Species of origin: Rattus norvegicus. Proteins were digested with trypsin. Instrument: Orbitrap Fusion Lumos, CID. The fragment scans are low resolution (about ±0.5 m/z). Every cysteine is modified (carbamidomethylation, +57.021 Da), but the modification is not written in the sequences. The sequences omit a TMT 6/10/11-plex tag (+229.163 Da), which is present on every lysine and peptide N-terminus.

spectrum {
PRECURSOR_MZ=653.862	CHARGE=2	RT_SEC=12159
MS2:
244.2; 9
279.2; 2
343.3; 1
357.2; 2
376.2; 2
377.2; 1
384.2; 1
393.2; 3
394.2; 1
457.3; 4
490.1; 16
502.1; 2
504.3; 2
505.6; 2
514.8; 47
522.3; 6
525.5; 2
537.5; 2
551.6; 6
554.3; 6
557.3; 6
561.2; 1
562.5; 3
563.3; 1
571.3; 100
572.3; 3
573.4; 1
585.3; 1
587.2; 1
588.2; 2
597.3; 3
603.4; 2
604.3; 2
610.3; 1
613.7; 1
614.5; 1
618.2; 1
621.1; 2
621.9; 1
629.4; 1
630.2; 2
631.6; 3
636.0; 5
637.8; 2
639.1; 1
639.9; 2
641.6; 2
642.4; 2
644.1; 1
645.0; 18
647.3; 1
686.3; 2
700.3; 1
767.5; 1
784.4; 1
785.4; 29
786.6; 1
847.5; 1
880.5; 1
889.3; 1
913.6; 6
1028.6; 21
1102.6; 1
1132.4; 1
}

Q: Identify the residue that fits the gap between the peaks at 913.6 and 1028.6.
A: They sit 115.0 apart, and that matches aspartate (D) (residue mass 115.0).

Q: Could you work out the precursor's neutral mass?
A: The neutral mass is 1305.709 Da, from (m/z − 1.00728) × 2.

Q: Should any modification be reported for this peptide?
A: No reportable modification.

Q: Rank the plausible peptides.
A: VQQTVQDLF (0.99)

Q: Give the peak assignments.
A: y3-H2O 376.2, b2 457.3, y4 522.3, a3 557.3, y5-H2O 603.4, y5-NH3 604.3, precursor-H2O²⁺ 645.0, b5 785.4, b5 iso1 786.6, b6 913.6, b7 1028.6

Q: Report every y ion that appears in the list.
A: y4.

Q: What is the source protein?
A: Stress-70 protein, mitochondrial (Hspa9, P48721), residues 395 to 403.

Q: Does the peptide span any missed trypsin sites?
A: No missed sites.

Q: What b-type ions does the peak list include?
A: b2, b5, b6 and b7.